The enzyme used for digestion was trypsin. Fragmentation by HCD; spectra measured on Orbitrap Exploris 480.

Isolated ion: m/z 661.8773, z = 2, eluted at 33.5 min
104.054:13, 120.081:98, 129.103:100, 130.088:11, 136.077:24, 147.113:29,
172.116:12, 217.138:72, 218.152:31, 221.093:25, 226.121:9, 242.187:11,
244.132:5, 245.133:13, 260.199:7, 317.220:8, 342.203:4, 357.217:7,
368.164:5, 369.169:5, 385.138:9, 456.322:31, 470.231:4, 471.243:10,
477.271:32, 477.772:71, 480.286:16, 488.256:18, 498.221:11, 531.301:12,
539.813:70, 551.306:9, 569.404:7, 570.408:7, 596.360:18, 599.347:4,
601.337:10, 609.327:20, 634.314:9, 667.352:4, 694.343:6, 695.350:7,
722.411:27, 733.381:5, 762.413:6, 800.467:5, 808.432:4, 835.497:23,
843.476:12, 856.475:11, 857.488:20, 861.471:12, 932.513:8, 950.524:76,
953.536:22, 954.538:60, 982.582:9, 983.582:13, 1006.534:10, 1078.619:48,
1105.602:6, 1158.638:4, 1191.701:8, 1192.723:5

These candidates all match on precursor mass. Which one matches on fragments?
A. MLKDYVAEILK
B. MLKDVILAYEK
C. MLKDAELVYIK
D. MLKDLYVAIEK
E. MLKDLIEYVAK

Chosen: E (MLKDLIEYVAK). How many b and y ions match? 10 for A, 9 for B, 10 for C, 11 for D and 18 for E.

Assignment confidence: confident, 99%
Fragment matches: imm M (104.054); y1-H2O (129.103); y1-NH3 (130.088); imm Y (136.077); y1 (147.113); a2 (217.138); y2 (218.152); int. LK (242.187); int. KD (244.132); b2 (245.133); y3 (317.220); int. DLI (342.203); int. LKD (357.217); y4 (480.286); b4 (488.256); y9-NH3^2 (531.301); y9^2 (539.813); y10^2 (596.360); b5 (601.337); y5 (609.327); y6 (722.411); y7 (835.497); b7 (843.476); y8-H2O (932.513); y8 (950.524); b8 (1006.534); y9 (1078.619); b9 (1105.602); b10-H2O (1158.638); y10 (1191.701)
Looks chimeric with: YGFPGDDIPVIK [z=2] - b2 (221.093); y2 (260.199); b3 (368.164); y4 (456.322); y5 (569.404); y9 (953.536)